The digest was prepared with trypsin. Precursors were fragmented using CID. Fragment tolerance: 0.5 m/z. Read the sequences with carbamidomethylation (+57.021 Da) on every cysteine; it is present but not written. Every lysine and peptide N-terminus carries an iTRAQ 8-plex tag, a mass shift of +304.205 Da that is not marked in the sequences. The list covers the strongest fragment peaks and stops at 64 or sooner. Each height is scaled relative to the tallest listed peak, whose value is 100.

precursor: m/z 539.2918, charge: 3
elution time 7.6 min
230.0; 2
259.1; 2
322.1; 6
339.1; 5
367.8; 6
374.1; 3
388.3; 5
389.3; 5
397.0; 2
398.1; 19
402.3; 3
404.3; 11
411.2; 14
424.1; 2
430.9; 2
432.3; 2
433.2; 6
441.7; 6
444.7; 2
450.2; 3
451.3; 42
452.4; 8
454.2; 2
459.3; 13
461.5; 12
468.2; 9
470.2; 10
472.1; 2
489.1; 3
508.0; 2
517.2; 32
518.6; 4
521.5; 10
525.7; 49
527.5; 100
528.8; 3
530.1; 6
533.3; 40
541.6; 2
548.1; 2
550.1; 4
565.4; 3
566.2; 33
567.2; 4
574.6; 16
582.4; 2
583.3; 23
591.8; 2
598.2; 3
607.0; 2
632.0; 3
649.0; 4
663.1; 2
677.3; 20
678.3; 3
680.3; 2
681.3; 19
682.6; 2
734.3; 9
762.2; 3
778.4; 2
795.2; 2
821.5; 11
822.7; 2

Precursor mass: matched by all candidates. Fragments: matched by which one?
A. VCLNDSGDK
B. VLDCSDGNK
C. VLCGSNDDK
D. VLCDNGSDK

Answer C: VLCGSNDDK.

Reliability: secure, 99%
Peaks accounted for: 398.1 -> y4++, 404.3 -> b1, 411.2 -> b5++, 441.7 -> y5++, 451.3 -> y1, 452.4 -> y1 isotope, 459.3 -> b6-H2O++, 468.2 -> b6++, 470.2 -> y6++, 517.2 -> b2, 525.7 -> b7++, 533.3 -> precursor-H2O+++, 550.1 -> y7++, 566.2 -> y2, 567.2 -> y2 isotope, 583.3 -> b8++, 677.3 -> b3, 678.3 -> b3 isotope, 681.3 -> y3, 734.3 -> b4, 795.2 -> y4, 821.5 -> b5, 822.7 -> b5 isotope